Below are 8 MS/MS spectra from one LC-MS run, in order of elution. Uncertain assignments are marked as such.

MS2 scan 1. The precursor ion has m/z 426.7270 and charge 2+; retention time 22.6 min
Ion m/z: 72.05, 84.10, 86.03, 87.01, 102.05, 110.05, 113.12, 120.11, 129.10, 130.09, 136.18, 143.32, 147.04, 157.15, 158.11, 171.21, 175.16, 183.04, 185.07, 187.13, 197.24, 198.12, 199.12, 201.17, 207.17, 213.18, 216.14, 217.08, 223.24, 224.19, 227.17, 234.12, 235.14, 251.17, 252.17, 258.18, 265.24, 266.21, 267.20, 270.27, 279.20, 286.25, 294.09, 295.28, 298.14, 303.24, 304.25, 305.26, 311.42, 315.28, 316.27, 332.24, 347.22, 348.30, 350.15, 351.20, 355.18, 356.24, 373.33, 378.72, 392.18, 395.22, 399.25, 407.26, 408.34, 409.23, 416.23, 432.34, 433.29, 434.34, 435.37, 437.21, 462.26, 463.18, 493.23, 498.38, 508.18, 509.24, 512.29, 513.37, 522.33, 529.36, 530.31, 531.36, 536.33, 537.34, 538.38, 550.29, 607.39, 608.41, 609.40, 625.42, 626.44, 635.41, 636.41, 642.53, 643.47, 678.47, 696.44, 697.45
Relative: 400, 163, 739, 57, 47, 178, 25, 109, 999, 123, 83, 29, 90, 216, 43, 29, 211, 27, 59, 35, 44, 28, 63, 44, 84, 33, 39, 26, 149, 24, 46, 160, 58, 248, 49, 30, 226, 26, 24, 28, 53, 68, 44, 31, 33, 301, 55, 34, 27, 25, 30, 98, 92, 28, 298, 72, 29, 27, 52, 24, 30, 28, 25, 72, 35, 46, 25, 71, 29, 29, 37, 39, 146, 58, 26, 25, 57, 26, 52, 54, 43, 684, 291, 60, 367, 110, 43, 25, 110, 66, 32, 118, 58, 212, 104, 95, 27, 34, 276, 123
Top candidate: GVAYDLSK
Estimated probability: 0.90
Modified residues: none; Bonds covered: 6 of 7; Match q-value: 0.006; Residues the ladder does not order: G1-V2
Annotation: 72.05 V immonium, 86.03 L/I immonium, 129.10 a(2), 136.18 Y immonium, 147.04 y(1), 157.15 b(2), 216.14 y(2)-H2O, 234.12 y(2), 347.22 y(3), 462.26 y(4), 463.18 y(4) M+1, 607.39 y(5)-H2O, 625.42 y(5), 626.44 y(5) M+1, 696.44 y(6), 697.45 y(6) M+1

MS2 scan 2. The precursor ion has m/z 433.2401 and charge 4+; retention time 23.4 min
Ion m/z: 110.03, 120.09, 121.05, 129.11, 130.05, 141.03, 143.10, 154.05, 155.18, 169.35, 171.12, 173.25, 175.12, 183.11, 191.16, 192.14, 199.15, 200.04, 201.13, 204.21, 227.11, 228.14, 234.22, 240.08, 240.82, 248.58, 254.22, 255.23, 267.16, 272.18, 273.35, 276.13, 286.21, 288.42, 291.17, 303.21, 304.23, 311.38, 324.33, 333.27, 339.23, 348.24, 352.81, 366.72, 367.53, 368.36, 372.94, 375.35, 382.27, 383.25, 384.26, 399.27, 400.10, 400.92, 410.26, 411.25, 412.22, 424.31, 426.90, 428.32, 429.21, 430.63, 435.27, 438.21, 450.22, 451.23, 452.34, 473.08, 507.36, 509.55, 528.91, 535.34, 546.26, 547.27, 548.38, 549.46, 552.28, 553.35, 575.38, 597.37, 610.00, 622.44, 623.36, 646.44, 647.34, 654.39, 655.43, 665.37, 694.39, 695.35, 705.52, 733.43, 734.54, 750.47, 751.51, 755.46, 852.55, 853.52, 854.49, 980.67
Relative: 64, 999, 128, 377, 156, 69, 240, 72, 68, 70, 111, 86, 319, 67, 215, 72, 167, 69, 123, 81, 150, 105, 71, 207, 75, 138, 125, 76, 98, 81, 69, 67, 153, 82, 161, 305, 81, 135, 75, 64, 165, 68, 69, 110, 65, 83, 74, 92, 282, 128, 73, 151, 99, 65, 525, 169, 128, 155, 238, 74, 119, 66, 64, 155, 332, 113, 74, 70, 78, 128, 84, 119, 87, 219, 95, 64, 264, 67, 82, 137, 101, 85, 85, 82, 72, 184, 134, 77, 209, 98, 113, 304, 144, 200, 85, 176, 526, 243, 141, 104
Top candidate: unidentified

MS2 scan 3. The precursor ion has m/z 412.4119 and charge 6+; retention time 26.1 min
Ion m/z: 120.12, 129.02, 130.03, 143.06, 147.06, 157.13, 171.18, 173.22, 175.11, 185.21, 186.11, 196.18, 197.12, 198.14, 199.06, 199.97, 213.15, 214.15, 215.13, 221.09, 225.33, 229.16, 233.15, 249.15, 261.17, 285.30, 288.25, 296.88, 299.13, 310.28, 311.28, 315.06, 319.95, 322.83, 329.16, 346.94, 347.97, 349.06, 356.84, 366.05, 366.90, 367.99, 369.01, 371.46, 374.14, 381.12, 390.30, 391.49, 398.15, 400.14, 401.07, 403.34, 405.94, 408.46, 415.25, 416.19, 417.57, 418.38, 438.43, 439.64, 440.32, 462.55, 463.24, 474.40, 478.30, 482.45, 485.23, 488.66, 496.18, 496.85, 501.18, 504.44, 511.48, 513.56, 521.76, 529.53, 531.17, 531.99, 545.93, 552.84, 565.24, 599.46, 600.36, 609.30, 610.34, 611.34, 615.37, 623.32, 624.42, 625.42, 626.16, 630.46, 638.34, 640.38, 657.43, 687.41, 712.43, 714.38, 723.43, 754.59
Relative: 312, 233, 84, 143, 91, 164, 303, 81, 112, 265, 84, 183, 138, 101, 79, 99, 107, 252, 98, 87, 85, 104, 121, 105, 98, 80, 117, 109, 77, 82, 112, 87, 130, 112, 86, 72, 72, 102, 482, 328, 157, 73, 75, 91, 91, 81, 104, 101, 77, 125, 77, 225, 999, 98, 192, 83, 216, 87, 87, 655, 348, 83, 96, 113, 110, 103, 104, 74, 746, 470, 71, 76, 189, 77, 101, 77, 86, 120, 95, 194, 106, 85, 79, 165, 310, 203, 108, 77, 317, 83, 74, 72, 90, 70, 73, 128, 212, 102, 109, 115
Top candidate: no confident match

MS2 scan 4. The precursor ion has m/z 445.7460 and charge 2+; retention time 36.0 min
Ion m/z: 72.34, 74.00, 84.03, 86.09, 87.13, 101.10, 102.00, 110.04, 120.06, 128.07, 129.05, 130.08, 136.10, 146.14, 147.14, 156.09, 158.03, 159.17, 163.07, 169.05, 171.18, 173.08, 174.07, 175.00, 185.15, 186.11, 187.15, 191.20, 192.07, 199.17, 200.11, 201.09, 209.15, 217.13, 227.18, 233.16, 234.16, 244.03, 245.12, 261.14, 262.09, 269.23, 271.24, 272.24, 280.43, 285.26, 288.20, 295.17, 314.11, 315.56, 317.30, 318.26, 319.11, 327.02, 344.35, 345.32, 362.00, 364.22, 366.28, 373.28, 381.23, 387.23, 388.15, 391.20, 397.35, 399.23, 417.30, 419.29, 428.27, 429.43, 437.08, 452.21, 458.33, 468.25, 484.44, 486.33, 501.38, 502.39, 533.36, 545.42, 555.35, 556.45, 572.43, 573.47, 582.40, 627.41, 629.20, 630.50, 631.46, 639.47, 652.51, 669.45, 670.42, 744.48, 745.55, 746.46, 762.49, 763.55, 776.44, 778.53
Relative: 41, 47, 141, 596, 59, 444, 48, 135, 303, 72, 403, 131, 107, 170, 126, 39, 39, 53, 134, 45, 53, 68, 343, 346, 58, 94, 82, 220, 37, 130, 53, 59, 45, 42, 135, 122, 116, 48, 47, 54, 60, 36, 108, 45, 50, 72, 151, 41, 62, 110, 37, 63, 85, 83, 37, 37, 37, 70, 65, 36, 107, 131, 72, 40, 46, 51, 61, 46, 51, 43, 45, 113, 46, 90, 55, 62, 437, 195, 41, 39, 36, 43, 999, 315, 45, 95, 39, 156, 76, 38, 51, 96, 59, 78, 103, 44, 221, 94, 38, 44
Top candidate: not identified

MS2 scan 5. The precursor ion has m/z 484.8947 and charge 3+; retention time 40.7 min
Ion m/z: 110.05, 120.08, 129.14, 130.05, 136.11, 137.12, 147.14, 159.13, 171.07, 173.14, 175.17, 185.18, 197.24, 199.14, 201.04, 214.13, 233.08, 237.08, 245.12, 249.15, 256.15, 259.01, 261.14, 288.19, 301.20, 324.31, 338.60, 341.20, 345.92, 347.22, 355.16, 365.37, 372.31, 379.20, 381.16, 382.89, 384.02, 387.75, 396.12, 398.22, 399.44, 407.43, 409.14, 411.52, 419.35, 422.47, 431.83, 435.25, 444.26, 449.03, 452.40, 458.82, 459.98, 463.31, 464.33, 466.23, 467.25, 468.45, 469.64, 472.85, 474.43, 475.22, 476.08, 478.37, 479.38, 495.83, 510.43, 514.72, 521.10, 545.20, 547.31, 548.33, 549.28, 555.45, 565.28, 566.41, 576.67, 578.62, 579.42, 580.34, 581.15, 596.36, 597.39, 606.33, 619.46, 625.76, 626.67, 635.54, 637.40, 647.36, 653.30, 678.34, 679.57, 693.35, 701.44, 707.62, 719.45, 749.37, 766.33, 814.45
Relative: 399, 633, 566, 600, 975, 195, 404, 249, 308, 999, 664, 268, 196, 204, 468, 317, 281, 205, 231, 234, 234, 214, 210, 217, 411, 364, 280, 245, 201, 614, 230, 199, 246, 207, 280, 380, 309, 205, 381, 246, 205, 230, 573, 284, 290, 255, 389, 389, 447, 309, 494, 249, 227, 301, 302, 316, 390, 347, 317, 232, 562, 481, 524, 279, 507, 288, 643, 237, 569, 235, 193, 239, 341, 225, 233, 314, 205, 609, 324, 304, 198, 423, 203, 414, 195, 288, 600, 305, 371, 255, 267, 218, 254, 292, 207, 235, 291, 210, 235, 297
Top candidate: not identified

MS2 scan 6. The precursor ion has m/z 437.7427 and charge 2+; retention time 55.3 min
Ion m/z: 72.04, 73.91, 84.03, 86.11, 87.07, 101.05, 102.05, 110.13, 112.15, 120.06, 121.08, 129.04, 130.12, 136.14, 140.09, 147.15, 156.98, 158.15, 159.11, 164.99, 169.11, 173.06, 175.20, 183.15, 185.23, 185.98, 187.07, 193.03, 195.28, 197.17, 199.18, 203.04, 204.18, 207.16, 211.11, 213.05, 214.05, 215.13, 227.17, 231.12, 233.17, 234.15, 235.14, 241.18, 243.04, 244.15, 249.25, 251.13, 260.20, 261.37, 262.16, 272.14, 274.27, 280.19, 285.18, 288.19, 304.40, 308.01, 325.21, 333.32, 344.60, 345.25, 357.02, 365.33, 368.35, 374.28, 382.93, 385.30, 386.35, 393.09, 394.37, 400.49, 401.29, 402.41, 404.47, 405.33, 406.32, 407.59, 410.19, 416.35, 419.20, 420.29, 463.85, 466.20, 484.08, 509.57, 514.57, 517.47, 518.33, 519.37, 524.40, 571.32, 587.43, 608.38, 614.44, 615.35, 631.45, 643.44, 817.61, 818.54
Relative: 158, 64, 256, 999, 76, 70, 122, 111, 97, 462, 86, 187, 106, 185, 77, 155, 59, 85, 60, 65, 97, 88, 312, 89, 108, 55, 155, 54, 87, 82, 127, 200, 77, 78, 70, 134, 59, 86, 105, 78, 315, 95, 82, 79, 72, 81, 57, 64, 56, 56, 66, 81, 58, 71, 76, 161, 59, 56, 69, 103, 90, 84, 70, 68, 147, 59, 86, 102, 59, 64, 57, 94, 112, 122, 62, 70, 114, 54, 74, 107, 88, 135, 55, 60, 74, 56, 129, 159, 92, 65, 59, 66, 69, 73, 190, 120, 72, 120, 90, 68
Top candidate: none found

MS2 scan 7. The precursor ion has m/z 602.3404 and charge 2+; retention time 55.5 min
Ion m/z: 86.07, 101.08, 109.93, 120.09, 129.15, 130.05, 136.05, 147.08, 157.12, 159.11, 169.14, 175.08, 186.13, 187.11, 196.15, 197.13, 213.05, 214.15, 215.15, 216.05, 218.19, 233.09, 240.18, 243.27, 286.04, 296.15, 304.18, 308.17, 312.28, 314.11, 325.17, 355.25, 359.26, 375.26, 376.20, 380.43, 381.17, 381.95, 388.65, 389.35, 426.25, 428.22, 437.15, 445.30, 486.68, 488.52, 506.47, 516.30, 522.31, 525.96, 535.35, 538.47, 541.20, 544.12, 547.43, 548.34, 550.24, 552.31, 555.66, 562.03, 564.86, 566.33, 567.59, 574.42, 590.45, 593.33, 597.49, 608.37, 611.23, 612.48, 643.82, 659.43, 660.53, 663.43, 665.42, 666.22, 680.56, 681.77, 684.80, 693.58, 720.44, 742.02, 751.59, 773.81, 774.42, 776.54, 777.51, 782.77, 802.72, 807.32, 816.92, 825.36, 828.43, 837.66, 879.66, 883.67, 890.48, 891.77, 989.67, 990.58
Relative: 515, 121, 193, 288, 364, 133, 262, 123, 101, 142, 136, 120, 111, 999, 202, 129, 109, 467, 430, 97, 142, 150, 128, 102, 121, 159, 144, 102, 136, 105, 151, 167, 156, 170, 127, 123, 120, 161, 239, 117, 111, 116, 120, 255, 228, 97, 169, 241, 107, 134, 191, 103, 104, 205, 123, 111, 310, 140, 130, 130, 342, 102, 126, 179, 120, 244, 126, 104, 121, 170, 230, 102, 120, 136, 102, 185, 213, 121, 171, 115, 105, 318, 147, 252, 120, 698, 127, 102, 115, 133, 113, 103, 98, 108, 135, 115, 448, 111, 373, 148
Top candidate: no peptide assigned

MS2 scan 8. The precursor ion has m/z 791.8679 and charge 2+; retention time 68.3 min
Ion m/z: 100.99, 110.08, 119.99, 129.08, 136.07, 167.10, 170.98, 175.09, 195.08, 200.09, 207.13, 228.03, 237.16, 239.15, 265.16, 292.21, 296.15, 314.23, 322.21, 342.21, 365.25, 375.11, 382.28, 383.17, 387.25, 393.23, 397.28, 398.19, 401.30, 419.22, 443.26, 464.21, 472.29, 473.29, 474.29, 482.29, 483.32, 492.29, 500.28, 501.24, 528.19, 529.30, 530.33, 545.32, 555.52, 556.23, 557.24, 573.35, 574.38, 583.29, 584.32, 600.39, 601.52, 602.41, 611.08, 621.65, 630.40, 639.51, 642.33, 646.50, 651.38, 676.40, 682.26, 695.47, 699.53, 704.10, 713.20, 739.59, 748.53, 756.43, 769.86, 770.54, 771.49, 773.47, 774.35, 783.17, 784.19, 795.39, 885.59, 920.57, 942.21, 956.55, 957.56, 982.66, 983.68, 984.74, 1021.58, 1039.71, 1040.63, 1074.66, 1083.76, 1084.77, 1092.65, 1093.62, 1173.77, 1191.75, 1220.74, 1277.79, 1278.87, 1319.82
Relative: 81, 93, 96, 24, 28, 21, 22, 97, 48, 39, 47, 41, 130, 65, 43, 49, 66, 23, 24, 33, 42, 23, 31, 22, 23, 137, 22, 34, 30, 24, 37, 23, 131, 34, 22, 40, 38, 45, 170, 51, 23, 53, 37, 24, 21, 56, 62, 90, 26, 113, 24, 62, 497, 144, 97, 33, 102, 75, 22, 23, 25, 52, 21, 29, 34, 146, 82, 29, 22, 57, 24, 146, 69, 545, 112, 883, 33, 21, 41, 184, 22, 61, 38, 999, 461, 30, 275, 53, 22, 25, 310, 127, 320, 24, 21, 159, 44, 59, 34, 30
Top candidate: unidentified

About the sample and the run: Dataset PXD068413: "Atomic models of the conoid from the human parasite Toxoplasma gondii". Biological source: Toxoplasma gondii. Cleavage enzyme: trypsin. The instrument in this experiment was Orbitrap Eclipse. Fragment tolerance: 0.5 m/z.